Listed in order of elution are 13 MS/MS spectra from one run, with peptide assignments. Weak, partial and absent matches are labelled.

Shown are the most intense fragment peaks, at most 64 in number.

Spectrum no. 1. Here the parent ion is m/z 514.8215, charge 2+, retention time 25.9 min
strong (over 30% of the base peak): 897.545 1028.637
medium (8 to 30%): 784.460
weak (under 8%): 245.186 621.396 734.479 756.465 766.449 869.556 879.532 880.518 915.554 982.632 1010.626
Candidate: HRKAKYLL, very likely
Ion assignments: 245.186: y2, 621.396: b5, 756.465: a6, 766.449: b6-18, 784.460: b6, 879.532: b7-18, 880.518: b7-17, 897.545: b7, 1028.637: prec

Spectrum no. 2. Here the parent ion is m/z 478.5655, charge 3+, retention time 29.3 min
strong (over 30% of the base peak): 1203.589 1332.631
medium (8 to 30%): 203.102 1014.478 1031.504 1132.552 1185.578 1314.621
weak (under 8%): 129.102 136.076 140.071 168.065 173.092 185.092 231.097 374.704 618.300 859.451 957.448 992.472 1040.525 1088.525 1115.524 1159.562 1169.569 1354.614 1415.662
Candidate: TEATPNRYRYY, very likely
Ion assignments: 136.076: imm Y, 173.092: int AT, 203.102: a2, 231.097: b2, 1014.478: y7-17, 1031.504: y7, 1115.524: y8-17, 1132.552: y8, 1185.578: y9-18, 1203.589: y9, 1314.621: y10-18, 1332.631: y10

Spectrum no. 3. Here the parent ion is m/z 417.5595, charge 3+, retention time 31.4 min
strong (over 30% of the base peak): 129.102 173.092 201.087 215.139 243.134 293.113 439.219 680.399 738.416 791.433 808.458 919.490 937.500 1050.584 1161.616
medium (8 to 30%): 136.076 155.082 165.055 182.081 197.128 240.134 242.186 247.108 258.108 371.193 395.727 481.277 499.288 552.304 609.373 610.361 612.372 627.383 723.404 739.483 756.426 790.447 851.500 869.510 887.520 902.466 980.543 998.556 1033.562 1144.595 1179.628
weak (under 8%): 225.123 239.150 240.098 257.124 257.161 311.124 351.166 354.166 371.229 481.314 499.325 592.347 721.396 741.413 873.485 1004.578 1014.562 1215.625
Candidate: AEIEQKIKEY, near certain
Ion assignments: 136.076: imm Y, 173.092: a2, 182.081: y1, 201.087: b2, 215.139: int EI-28, 225.123: int EI-18, 240.098: int EQ-18, 242.186: int KI, 243.134: int EI, 257.161: int QK, 258.108: int EQ, 293.113: y2-18, 311.124: y2, 371.193: int IEQ, 371.229: int IKE, 395.727: y6-18^2, 439.219: y3, 499.288: int IEQK, 499.325: int KIKE, 552.304: y4, 680.399: y5, 790.447: y6-18, 791.433: y6-17, 808.458: y6, 919.490: y7-18, 937.500: y7, 1033.562: y8-17, 1050.584: y8, 1161.616: y9-18, 1179.628: y9

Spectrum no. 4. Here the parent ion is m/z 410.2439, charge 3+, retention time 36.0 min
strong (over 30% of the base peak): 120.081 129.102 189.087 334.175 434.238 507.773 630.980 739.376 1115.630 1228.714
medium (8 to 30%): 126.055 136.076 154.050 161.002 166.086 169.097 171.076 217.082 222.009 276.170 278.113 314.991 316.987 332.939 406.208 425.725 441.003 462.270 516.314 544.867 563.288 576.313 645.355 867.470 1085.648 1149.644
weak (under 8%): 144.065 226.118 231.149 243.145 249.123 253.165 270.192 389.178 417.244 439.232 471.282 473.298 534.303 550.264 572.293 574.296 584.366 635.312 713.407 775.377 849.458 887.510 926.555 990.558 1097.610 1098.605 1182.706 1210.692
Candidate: IRWKEVREL, very likely
Ion assignments: 253.165: b2-17, 270.192: b2, 417.244: y3, 516.314: y4, 584.366: b4, 645.355: y5, 713.407: b5, 1097.610: b8, 1098.605: y8-17, 1115.630: y8, 1228.714: prec
Further peaks fit a co-eluting peptide: SEFKYNKPAF (3+), giving 166.086: y1, 217.082: b2, 334.175: y3, 462.270: y4, 576.313: y5, 739.376: y6, 867.470: y7

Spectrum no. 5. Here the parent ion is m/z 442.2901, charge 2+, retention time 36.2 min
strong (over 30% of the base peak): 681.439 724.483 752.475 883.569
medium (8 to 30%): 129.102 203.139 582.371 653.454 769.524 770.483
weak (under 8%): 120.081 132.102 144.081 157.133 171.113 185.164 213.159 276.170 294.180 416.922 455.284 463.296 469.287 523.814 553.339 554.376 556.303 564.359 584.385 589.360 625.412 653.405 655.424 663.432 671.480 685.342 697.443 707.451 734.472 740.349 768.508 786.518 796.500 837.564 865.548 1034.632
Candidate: IRQALVAI, toss-up; or PSRKLVAL, long shot; or GGVRVLVAL, long shot
More than one sequence is compatible with the scan.
Ion assignments under the best match: 132.102: y1, 203.139: y2, 469.287: b4, 554.376: a5, 564.359: b5-18, 582.371: b5, 663.432: b6-18, 681.439: b6, 724.483: a7, 734.472: b7-18, 752.475: b7, 770.483: y7, 883.569: prec

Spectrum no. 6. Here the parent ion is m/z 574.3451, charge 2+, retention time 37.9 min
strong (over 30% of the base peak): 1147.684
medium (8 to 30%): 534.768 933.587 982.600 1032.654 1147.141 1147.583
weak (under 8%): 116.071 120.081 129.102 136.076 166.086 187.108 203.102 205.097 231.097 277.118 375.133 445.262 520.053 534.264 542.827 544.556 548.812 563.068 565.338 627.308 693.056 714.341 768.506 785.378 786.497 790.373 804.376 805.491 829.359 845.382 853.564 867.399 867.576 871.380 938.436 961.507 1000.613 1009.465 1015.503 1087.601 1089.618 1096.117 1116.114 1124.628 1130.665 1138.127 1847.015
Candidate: DVKKRILEF, near certain
Ion assignments: 120.081: imm F, 166.086: y1, 187.108: a2, 277.118: y2-18, 565.338: prec-18^2, 805.491: y6, 853.564: b7, 933.587: y7, 982.600: b8, 1032.654: y8, 1147.684: prec

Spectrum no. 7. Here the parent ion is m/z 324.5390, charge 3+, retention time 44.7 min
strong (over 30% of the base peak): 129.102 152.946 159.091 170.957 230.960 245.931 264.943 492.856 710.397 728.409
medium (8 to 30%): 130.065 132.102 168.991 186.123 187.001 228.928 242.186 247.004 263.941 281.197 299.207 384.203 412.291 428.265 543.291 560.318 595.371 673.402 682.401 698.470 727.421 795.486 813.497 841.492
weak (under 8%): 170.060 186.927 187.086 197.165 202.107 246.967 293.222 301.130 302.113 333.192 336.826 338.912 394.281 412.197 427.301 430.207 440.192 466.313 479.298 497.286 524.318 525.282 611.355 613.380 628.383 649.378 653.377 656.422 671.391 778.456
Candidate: LGKLKWNL, very likely
Ion assignments: 132.102: y1, 159.091: imm W, 281.197: b3-18, 299.207: b3, 394.281: b4-18, 412.291: b4, 543.291: y4-17, 560.318: y4, 673.402: y5, 841.492: y7-17

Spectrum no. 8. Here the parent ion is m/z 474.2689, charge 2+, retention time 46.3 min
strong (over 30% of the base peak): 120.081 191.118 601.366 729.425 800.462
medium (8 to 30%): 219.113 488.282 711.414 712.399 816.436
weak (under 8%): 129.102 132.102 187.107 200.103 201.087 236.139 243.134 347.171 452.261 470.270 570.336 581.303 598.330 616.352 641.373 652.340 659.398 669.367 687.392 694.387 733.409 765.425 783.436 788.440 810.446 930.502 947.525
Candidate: FAQIRAEL, near certain
Ion assignments: 120.081: imm F, 132.102: y1, 191.118: a2, 200.103: int AQ, 201.087: int AE, 219.113: b2, 243.134: y2-18, 347.171: b3, 470.270: y4-18, 488.282: y4, 601.366: y5, 616.352: b5, 659.398: a6, 687.392: b6, 711.414: y6-18, 712.399: y6-17, 729.425: y6, 783.436: y7-17, 788.440: a7, 800.462: y7, 816.436: b7, 947.525: prec

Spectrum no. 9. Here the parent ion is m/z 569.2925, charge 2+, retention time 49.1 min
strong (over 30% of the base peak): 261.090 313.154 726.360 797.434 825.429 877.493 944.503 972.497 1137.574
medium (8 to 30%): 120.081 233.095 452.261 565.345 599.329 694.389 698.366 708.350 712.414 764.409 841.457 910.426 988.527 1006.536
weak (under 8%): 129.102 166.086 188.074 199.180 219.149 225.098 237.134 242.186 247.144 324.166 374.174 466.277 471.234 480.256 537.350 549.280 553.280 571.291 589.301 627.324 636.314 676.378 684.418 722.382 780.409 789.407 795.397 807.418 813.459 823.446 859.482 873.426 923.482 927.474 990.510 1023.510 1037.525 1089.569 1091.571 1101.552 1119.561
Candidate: MEIKSHVFF, near certain
Ion assignments: 120.081: imm F, 166.086: y1, 219.149: int VF-28, 225.098: int SH, 233.095: a2, 237.134: int HV, 242.186: int IK, 247.144: int VF, 261.090: b2, 313.154: y2, 324.166: int SHV, 374.174: b3, 452.261: int KSHV, 466.277: int IKSH, 471.234: int SHVF, 549.280: y4, 571.291: b5-18, 589.301: b5, 636.314: y5, 698.366: a6, 708.350: b6-18, 726.360: b6, 764.409: y6, 797.434: a7, 807.418: b7-18, 825.429: b7, 859.482: y7-18, 877.493: y7, 944.503: a8, 972.497: b8, 988.527: y8-18, 1006.536: y8, 1137.574: prec

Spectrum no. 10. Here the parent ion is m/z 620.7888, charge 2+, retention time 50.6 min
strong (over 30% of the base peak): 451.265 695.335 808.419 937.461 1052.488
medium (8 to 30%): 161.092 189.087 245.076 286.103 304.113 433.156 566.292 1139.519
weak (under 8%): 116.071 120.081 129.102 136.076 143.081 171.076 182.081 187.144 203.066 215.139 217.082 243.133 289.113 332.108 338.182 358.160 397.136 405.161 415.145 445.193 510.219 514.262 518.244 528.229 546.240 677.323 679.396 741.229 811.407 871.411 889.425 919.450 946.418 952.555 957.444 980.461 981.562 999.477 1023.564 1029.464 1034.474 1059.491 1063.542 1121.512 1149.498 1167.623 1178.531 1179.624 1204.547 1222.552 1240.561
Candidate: TSDELEDLRY, near certain
Ion assignments: 136.076: imm Y, 161.092: a2, 171.076: b2-18, 182.081: y1, 189.087: b2, 203.066: int SD, 215.139: int EL-28, 217.082: int DE-28, 243.133: int EL, 245.076: int DE, 286.103: b3-18, 304.113: b3, 332.108: int SDE, 338.182: y2, 358.160: int DEL, 405.161: a4, 415.145: b4-18, 433.156: b4, 445.193: int SDEL, 451.265: y3, 514.262: int EDLR, 518.244: a5, 528.229: b5-18, 546.240: b5, 566.292: y4, 677.323: y5-18, 695.335: y5, 808.419: y6, 919.450: y7-18, 937.461: y7, 1034.474: y8-18, 1052.488: y8, 1059.491: b9, 1121.512: y9-18, 1139.519: y9, 1240.561: prec

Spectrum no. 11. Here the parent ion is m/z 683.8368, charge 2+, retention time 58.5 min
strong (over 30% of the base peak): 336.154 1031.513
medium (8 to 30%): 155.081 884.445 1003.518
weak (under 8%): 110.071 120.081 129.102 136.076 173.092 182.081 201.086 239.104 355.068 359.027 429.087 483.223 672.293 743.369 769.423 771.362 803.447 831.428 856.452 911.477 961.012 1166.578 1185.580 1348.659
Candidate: AEAERDVLFPGY, near certain
Ion assignments: 120.081: imm F, 136.076: imm Y, 155.081: int PG, 173.092: a2, 182.081: y1, 201.086: b2, 239.104: y2, 336.154: y3, 483.223: y4, 672.293: b6, 743.369: a7, 771.362: b7, 856.452: a8, 884.445: b8, 1003.518: a9, 1031.513: b9, 1166.578: y10, 1185.580: b11

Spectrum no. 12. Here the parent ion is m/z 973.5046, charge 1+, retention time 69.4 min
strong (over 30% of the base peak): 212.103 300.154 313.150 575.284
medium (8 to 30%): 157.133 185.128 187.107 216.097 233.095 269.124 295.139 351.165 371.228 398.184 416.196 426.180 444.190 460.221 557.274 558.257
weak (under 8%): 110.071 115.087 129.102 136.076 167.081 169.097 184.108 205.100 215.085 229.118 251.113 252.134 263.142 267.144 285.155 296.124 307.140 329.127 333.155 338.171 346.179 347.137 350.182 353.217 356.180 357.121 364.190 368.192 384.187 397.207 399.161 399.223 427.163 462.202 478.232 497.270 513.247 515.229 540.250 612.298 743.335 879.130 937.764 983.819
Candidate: ALDVPNTML, near certain
Ion assignments: 157.133: a2, 185.128: b2, 263.142: y2, 295.139: int PNT-18, 300.154: b3, 313.150: int PNT, 329.127: int NTM-18, 346.179: y3-18, 347.137: int NTM, 364.190: y3, 371.228: a4, 399.223: b4, 444.190: int PNTM, 460.221: y4-18, 478.232: y4, 557.274: y5-18, 558.257: y5-17, 575.284: y5

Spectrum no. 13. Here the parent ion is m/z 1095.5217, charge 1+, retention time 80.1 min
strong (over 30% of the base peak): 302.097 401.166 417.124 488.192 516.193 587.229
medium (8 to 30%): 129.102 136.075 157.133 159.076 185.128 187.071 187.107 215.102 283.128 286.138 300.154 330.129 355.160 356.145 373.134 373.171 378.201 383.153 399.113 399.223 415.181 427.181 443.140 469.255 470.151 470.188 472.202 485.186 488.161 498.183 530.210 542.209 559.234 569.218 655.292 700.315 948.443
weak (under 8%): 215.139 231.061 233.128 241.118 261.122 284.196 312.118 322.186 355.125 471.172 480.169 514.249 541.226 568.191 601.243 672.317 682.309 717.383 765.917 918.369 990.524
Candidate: DADDVAILTY, near certain
Ion assignments: 136.075: imm Y, 159.076: a2, 187.071: b2, 283.128: y2, 284.196: int VAI, 286.138: int DVA, 302.097: b3, 330.129: int DDV, 378.201: y3-18, 399.223: int DVAI, 401.166: int ADDV, 417.124: b4, 498.183: b5-18, 516.193: b5, 559.234: a6, 569.218: b6-18, 587.229: b6, 672.317: a7, 682.309: b7-18, 700.315: b7

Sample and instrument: Organism of origin: Homo sapiens. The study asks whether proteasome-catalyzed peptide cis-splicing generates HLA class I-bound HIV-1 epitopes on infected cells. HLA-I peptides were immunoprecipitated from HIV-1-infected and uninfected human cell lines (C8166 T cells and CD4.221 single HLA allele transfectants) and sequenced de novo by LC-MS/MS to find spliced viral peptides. Sample conditions: strain: C8166; material: T cell line cells; treatment: uninfected; extract: HLA class I-bound peptides (W6/32 immunoprecipitation). The samples were not digested with a protease. The peptides were measured on Orbitrap Fusion Lumos.